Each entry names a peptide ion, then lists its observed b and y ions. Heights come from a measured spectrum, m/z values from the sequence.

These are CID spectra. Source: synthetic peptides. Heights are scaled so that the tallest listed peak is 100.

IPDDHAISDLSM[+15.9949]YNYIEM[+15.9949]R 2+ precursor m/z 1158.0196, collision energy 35
441.198 7 b4
451.197 18 y3
482.722 3 b9++
564.281 8 y4
578.257 17 b5
619.763 2 y9++
649.294 55 b6
656.298 5 b12++
727.344 15 y5
762.378 58 b7
777.334 12 y12++
833.876 5 y13++
841.387 28 y6
849.410 10 b8
869.395 3 y14++
937.924 65 y15++
964.437 100 b9
995.438 57 y16++
997.446 7 b17++
1004.451 22 y7
1052.951 23 y17++
1070.964 17 b18++
1077.521 43 b10
1101.478 35 y18++
1164.553 7 b11
1238.518 37 y9
1311.589 13 b12
1351.602 47 y10
1466.629 17 y11
1474.652 15 b13
1553.661 62 y12
1588.695 8 b14
1666.745 25 y13
1737.782 10 y14
1751.758 12 b15
1864.842 15 b16
1874.841 10 y15
1993.885 13 b17

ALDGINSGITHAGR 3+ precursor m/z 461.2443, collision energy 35
185.128 7 b2
300.155 2 b3
357.177 2 b4
399.714 2 y8++
513.278 2 y10++
541.284 10 y5
599.302 100 y12++

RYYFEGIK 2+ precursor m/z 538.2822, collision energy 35
260.197 5 y2
317.218 59 y3
320.172 4 b2
380.177 7 b5++
408.687 4 b6++
446.261 7 y4
465.229 4 b7++
483.235 10 b3
593.329 4 y5
630.303 14 b4
756.393 6 y6
759.346 88 b5
816.367 73 b6
919.456 9 y7
929.452 100 b7

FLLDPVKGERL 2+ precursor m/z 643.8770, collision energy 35
261.160 24 b2
288.203 5 y2
301.685 1 y5++
374.244 4 b3
399.745 36 y7++
417.246 1 y3
457.259 14 y8++
474.267 21 y4
489.271 20 b4
513.801 30 y9++
570.343 14 y10++
578.330 11 b10++
586.324 2 b5
602.362 15 y5
685.392 7 b6
701.430 3 y6
798.483 100 y7
813.487 1 b7
913.510 23 y8
999.551 4 b9
1026.594 18 y9

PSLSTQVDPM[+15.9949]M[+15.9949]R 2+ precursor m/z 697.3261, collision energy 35
298.176 8 b3
322.154 1 y2
385.208 4 b4
486.256 2 b5
566.242 100 y4
605.284 5 y10++
614.314 12 b6
681.269 41 y5
713.383 9 b7
780.338 25 y6
828.410 71 b8
908.396 16 y7
1009.444 11 y8
1096.476 12 y9
1209.560 2 y10
1219.533 1 b11

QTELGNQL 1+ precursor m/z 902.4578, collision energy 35
359.156 12 b3
374.203 6 y3
431.225 19 y4
472.240 25 b4
529.262 19 b5
544.309 100 y5
643.305 56 b6
673.352 56 y6
771.363 100 b7
774.399 97 y7